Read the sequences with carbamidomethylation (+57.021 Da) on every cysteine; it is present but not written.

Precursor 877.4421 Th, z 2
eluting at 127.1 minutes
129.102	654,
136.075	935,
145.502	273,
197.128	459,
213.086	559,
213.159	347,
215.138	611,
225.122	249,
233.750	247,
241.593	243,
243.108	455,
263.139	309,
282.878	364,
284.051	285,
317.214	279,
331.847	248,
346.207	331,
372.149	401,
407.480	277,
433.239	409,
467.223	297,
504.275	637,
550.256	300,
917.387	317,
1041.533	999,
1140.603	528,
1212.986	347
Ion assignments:
ion	m/z
y4	346.207
y5	433.239
y6	504.275
y10	1041.533
y11	1140.603
y1-H2O	129.102
b2-H2O	225.122
b4-H2O	467.223
a2	215.138
NQ internal	243.108
VY internal	263.139
NQE internal	372.149
Y immonium	136.075
Peptide candidates:
1) EINQEVYNFLASAGAK [good]
Modified residues: none
Chemical formula: C78H120N20O26
Error: +0.8 ppm
Precursor neutral mass: 1752.870 Da

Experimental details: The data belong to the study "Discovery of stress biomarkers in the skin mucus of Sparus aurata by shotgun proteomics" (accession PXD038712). Sample source (organism): Sparus aurata. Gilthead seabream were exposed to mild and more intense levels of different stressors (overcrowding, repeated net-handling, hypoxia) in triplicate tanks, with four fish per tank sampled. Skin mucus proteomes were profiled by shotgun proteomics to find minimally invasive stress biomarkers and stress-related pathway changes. Digest: trypsin. The peptides were measured on Q Exactive.